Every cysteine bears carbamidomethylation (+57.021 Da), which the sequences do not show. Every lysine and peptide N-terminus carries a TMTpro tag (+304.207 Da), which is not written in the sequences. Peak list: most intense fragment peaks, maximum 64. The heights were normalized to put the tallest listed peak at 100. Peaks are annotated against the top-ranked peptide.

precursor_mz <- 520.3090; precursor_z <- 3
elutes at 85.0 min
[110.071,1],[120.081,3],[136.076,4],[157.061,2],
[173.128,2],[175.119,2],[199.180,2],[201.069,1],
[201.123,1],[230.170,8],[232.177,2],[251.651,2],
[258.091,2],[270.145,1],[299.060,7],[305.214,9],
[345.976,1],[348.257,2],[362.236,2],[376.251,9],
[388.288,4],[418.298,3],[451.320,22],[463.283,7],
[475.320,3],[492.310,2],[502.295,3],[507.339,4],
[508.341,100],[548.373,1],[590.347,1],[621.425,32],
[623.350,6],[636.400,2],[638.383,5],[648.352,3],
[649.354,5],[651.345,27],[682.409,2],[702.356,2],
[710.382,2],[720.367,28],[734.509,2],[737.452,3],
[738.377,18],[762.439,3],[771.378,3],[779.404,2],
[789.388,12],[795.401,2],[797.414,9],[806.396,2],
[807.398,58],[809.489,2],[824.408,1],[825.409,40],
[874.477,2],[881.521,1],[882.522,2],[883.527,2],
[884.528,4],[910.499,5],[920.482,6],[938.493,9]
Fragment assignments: 451.320 (y1 +K) | 508.341 (y2 +G) | 621.425 (y3 +L) | 734.509 (y4 +L) | 376.251 (b1 +A) | 463.283 (b2 +S) | 651.345 (b4 +GM) | 738.377 (b5 +S) | 825.409 (b6 +S) | 938.493 (b7 +L) | 502.295 (b3-H2O) | 720.367 (b5-H2O) | 807.398 (b6-H2O) | 920.482 (b7-H2O) | 348.257 (a1) | 492.310 (a3) | 623.350 (a4) | 710.382 (a5) | 797.414 (a6) | 910.499 (a7) | 173.128 (int SL-CO) | 201.123 (int SL) | 305.214 (tag ion)
Peptide matches:
1. ASGMSSLLGK, confident, 99%
Formula: C55[13C]14H121N13[15N]4O20S
Theoretical neutral mass: 1557.9046 Da
Precursor mass error: +0.4 ppm
Share of listed intensity explained: 77%
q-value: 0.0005
Taxon: Mus musculus
Measured neutral mass: 1557.905 Da
Stretches of unproven order: G3-M4

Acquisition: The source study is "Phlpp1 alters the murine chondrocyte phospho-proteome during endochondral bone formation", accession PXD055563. The sample was obtained from Mus musculus. Conditions of this sample: material: chondrocytes; extract: total protein (unenriched); fraction: 07. Digest: trypsin. Spectra were acquired on Orbitrap Fusion Lumos.